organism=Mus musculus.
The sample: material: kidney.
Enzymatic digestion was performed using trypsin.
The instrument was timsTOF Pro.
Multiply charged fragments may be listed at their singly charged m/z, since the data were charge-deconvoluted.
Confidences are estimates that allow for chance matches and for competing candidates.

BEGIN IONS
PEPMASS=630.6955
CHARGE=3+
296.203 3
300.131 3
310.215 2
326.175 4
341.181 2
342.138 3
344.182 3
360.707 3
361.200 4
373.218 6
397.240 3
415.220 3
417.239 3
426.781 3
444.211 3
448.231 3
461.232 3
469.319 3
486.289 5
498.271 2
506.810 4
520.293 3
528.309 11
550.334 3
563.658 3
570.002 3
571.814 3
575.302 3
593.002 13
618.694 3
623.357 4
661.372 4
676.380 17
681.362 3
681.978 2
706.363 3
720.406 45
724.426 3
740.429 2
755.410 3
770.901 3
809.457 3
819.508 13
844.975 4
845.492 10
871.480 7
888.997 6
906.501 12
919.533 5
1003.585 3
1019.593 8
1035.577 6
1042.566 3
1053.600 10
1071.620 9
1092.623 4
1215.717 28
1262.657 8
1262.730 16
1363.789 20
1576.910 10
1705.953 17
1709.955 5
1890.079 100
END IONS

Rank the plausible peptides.
LAEK[+86.0368]FPVISVPHLPEK
Confidence: 0.85

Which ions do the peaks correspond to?
mz,ion
486.289,y4
623.357,y5
720.406,y6
360.707,y6++
906.501,y8
1019.593,y9
1215.717,y11
1576.910,y13
1705.953,y14
888.997,y15++
593.002,y15+++
528.309,b4
871.480,b7
1071.620,b9
844.975,y14-NH3++
755.410,b6-NH3
1053.600,b9-H2O
1890.079,precursor
310.215,internal PVI
415.220,internal AEK[+86.0368]